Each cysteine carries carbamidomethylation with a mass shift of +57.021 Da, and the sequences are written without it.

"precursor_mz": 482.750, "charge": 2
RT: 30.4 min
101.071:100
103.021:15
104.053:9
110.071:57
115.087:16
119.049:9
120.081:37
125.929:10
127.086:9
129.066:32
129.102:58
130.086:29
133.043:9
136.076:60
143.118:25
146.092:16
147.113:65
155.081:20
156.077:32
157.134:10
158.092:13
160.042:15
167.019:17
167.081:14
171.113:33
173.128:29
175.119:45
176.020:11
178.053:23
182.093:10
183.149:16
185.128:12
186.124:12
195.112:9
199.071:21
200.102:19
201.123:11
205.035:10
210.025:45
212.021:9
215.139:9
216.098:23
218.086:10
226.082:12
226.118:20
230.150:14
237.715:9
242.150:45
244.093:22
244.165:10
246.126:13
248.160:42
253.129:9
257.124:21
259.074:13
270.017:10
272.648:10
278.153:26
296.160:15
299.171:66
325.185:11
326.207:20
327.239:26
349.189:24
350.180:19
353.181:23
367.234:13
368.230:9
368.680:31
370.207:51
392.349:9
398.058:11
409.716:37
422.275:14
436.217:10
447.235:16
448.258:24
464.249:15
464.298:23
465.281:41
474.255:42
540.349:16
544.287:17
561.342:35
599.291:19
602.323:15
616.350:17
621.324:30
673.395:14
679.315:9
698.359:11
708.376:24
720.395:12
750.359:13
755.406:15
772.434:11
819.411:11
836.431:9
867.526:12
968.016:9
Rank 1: GAQM[Oxidation]IVAMK
ID confidence: high, 99%
Elemental formula: C40H73N11O12S2
Calculated monoisotopic mass: 963.4882 Da
Matched intensity: 22%
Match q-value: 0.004
Fragment assignments: 101.071 [a2+] | 147.113 [y1+] | 129.102 [y1-H2O+] | 561.342 [y5+] | 129.066 [b2+] | 130.086 [y1-NH3+] | 278.153 [y2+] | 708.376 [y6+] | 448.258 [y4+] | 349.189 [y3+] | 257.124 [b3+] | 772.434 [y7-CH4SO+] | 819.411 [y7-NH3+] | 836.431 [y7+] | 104.053 [M immonium]

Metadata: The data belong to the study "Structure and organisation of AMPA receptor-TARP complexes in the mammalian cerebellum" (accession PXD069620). The sample material stems from Sus scrofa domesticus. Native AMPA receptor complexes were purified from pig cerebellar synaptosomes with a GluA4-selective nanobody and analysed by label-free semi-quantitative proteomics to define core subunit and auxiliary subunit (TARP) composition. Triplicate purifications compared digitonin solubilisation, solubilisation with LMNG, and digitonin solubilisation after immunodepletion of GluA2. Sample details: material: cerebellar synaptosome AMPA receptor complexes; treatment: GluA4 nanobody (Nb74) pull-down. The protease used was trypsin. The mass spectrometer used was Q Exactive Plus, with HCD as the fragmentation method.